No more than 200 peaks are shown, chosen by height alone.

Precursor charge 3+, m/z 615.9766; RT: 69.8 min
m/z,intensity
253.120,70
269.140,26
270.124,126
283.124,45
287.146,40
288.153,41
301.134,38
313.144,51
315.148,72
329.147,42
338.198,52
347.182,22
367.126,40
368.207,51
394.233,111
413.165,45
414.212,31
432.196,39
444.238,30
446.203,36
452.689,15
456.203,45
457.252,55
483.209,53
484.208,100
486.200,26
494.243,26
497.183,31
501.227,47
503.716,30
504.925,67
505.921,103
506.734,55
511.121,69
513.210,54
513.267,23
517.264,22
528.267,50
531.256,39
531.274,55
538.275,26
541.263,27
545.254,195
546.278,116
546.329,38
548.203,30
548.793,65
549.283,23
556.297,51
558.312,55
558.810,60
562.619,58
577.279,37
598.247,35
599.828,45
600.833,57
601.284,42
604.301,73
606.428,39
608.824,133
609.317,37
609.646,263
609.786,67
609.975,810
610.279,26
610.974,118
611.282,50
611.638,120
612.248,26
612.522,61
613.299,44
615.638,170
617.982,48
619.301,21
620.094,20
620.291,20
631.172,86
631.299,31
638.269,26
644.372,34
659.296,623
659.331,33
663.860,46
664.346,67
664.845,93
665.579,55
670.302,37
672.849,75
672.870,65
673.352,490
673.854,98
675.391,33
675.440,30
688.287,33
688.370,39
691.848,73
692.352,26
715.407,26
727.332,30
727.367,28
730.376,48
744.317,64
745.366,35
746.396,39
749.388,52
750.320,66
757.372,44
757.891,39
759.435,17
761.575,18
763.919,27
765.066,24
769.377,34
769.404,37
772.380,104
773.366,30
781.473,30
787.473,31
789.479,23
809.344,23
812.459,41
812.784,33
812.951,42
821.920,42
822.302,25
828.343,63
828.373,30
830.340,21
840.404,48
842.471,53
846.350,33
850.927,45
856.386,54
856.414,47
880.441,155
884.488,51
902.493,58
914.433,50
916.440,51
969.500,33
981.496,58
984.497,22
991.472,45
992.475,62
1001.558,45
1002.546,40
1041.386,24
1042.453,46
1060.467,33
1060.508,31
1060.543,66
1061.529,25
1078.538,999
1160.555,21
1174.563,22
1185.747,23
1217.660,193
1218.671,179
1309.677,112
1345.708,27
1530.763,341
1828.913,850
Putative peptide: QWWQ[Deamidated]TNVDIKELER
Confidence: 90%
Alternative assignments: QWWQTN[Deamidated]VDIKELER (5%)
Formula: C83H124N22O26 | Monoisotopic mass: 1844.9057 Da | Mass error: +1.2 ppm | Intensity explained: 23% | Bonds covered: 8 of 13 | Protein: SusC-like TonB-dependent receptor (Fjoh_0403, A5FMY7) | Location: 444-457 | Taxon: Flavobacterium johnsoniae | Measured neutral mass: 1844.908 Da | Residues whose order the peaks leave open: Q1-W2, I9-K10, E11-R14
Ion assignments, taking the likeliest candidate:
  609.975 prec-18^3
  673.352 y11^2
  608.824 y10^2
  546.278 y4
  394.233 y6^2
  673.854 y11^2 M+1
  664.845 y11-17^2
  315.148 b2
  664.346 y11-18^2
  828.343 b6-17
  558.810 y9^2 M+1
  902.493 y7
  558.312 y9^2
  483.209 b3-18
  884.488 y7-18
  528.267 y4-18
  501.227 b3
  599.828 y10-18^2
  850.927 y13-17^2
  1001.558 y8
  757.372 y12-18^2
  329.147 internal-NVD
  287.146 a2
  757.891 y12-17^2
  787.473 y6
  1345.708 y11
  612.248 b4-18

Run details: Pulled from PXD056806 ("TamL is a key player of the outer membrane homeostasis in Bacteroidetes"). The sample analysed here came from Flavobacterium johnsoniae. Recorded for this sample: medium: CYE medium. The proteins underwent trypsin digestion. Measured on timsTOF Pro.